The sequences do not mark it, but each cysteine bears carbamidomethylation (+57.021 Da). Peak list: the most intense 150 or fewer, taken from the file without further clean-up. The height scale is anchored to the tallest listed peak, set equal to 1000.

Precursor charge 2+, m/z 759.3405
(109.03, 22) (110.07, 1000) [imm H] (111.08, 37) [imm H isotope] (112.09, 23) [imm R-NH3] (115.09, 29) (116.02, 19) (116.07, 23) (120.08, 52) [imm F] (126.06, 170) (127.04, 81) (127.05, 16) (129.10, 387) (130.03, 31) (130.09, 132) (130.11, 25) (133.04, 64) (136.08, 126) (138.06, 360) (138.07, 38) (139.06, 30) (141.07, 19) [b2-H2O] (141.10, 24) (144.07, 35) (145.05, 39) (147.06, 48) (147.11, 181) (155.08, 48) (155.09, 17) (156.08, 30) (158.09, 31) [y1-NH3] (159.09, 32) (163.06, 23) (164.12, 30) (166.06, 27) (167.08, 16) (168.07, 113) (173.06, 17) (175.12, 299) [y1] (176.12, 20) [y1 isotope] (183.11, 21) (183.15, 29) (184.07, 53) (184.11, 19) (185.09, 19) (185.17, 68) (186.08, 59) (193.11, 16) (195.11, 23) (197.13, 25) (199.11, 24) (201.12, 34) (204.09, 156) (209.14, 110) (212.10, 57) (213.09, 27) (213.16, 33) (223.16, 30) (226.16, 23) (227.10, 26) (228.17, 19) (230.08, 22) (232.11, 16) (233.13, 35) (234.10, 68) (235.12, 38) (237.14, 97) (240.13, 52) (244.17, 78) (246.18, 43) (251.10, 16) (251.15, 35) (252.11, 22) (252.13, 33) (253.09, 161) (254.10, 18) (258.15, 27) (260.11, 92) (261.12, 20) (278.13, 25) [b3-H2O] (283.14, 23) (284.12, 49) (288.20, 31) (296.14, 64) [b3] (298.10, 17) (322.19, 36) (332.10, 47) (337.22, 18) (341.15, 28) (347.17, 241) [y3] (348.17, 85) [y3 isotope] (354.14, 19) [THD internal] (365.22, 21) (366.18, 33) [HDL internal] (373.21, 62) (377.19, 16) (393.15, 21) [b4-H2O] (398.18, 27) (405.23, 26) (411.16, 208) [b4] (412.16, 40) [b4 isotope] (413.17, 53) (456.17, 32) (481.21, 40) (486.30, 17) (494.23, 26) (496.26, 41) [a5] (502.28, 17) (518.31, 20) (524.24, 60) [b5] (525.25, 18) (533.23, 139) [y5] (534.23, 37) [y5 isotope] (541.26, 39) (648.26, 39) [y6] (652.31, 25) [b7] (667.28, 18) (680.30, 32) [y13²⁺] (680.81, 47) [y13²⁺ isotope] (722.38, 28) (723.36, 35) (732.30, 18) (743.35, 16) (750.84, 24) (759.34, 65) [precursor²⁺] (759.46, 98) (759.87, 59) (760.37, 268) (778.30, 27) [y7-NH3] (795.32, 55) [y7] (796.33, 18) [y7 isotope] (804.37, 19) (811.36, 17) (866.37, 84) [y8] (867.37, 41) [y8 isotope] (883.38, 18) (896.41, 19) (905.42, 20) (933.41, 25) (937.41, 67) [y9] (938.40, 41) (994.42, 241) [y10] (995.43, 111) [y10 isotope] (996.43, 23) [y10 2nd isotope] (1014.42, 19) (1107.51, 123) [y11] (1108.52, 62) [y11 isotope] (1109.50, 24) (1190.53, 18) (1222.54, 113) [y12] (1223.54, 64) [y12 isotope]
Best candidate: GTHDLGAAFDADGDR
Confidence: 0.90
Other possibilities: none found
Modified residues: none
Elemental formula: C62H92N20O25
Precursor mass error: +8.0 ppm
Explained intensity: 41%
Bonds covered: 11 of 14
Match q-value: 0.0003
Taxon: Trichuris suis
Precursor neutral mass: 1516.666 Da
Order not fixed by the main ion series: G1-T2, A11-D12, G13-D14

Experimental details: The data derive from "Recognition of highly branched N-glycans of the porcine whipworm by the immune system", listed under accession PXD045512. The analysed material came from Trichuris suis. Digestion: trypsin. Acquisition instrument: Q Exactive.